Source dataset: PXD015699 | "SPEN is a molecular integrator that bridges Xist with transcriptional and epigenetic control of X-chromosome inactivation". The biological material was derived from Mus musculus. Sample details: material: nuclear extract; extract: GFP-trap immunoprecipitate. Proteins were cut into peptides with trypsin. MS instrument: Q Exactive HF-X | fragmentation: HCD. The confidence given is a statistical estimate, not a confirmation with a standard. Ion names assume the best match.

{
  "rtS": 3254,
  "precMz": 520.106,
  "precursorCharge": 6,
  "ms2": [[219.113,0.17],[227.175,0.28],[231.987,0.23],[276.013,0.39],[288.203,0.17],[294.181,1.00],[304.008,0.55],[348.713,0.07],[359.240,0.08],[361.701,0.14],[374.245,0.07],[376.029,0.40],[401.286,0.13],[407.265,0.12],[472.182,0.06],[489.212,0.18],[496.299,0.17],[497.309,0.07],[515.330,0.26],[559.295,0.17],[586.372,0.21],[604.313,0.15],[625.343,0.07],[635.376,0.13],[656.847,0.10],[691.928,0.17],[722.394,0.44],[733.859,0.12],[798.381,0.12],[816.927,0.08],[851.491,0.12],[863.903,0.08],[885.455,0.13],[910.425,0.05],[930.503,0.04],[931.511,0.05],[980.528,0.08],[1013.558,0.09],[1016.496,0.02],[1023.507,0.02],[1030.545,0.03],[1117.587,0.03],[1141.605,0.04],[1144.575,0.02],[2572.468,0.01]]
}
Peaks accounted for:
b2: 219.113
y2: 288.203
y3: 359.240
y6²⁺: 361.701
y4: 496.299
b6: 604.313
y5: 625.343
y6: 722.394
b14-NH3²⁺: 733.859
y13²⁺: 816.927
y7: 885.455
y15²⁺: 930.503
y8: 1013.558
y17²⁺: 1030.545
y9: 1141.605
Match: FAIGSQVSEHSIVQDFTKQKYPEHAIR - 99%
Modifications: none
Elemental formula: C140H215N39O42
Explained intensity: 27%
Backbone bonds with an ion: 13 of 26
Source protein: DNA replication licensing factor MCM5 (Mcm5, P49718)
Residues: 683-709
Taxon: Mus musculus
Observed mass: 3114.592 Da
Stretches of unproven order: F1-A2, I3-Q6, V7-H10, S11-I12, V13-Q14, D15-K18, I26-R27